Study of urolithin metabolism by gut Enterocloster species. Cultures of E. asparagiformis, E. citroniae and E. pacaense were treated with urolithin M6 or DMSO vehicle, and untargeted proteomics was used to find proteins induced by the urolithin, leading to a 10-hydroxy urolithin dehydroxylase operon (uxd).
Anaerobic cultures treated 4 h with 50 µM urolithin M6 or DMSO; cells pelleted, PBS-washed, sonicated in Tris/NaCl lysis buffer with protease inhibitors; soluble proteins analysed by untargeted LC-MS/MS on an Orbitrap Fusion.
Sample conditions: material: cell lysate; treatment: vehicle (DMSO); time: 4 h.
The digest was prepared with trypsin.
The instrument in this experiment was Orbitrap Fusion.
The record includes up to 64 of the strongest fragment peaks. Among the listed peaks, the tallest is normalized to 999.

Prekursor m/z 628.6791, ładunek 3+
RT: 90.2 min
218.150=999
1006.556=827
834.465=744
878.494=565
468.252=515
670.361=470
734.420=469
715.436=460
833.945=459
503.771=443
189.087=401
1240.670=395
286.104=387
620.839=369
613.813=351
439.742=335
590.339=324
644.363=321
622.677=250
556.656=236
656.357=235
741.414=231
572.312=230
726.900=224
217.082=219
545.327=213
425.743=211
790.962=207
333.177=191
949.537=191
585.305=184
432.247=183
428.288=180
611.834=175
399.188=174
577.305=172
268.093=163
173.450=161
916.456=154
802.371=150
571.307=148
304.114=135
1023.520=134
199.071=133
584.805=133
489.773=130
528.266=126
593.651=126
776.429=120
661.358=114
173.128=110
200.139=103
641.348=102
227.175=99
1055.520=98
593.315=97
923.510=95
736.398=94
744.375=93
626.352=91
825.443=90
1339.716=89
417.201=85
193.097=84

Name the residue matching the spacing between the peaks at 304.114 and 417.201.
Difference 113.087, in line with leucine or isoleucine (L/I) (residue mass 113.084).

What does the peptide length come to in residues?
It has 18 residues.

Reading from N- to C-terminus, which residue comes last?
Lysine (K).

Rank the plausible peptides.
1. DTSLKVPHGAYGIIVDAK | very strong, 99%

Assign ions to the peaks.
189.087 [a(2)]; 199.071 [b(2)-H2O]; 200.139 [y(2)-H2O]; 217.082 [b(2)]; 218.150 [y(2)]; 227.175 [internal II]; 286.104 [b(3)-H2O]; 304.114 [b(3)]; 333.177 [y(3)]; 399.188 [b(4)-H2O]; 417.201 [b(4)]; 428.288 [internal SLKV]; 432.247 [y(4)]; 439.742 [b(8)^2]; 468.252 [b(9)^2]; 503.771 [b(10)^2]; 528.266 [b(5)-NH3]; 545.327 [y(5)]; 556.656 [y(16)^3]; 572.312 [y(11)^2]; 585.305 [b(11)^2]; 590.339 [y(17)^3]; 611.834 [y(12)-H2O^2]; 613.813 [b(12)^2]; 620.839 [y(12)^2]; 622.677 [precursor-H2O^3]; 626.352 [b(6)-H2O]; 644.363 [b(6)]; 670.361 [b(13)^2]; 715.436 [y(7)]; 726.900 [b(14)^2]; 734.420 [y(14)^2]; 741.414 [b(7)]; 776.429 [b(15)^2]; 790.962 [y(15)^2]; 833.945 [b(16)^2]; 878.494 [y(8)]; 949.537 [y(9)]; 1006.556 [y(10)]; 1240.670 [y(12)]; 1339.716 [b(13)]